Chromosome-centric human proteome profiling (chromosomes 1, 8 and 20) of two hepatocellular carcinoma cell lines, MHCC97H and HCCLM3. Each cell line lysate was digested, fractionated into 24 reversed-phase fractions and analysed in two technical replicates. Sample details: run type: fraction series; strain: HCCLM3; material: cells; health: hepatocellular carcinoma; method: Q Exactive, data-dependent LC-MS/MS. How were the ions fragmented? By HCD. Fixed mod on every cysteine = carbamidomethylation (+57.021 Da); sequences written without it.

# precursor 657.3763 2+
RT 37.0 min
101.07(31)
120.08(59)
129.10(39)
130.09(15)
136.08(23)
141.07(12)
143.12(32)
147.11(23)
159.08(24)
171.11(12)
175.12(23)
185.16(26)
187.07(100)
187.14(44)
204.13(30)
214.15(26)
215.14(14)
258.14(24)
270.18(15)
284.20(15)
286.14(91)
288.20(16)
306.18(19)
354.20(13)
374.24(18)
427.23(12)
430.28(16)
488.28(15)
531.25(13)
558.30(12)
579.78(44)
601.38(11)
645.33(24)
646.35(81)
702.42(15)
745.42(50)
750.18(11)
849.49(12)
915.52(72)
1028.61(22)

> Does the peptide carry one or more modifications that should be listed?
Negative.

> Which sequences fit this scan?
GEVLGLVGTNGIGK
Certainty: 99%
Not ruled out: none close

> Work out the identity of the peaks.
* 147.11 = y1 +K
* 204.13 = y2 +G
* 374.24 = y4 +GI
* 488.28 = y5 +N
* 646.35 = y7 +GT
* 745.42 = y8 +V
* 915.52 = y10 +GL
* 1028.61 = y11 +L
* 187.07 = b2 +GE
* 286.14 = b3 +V
* 129.10 = y1-H2O
* 130.09 = y1-NH3
* 159.08 = a2
* 258.14 = a3
* 143.12 = internal LG-CO
* 171.11 = internal LG
* 270.18 = internal VLG
* 284.20 = internal LGL

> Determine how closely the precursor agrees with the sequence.
The computed m/z is 657.3748; the error is therefore +2.3 ppm.

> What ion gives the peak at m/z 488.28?
That peak, m/z 488.28, is y5: the last 5 residues (NGIGK), charge 1+.

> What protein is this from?
ATP-binding cassette sub-family E member 1 (ABCE1, P61221), residues 103 to 116.

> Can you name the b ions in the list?
b2 and b3.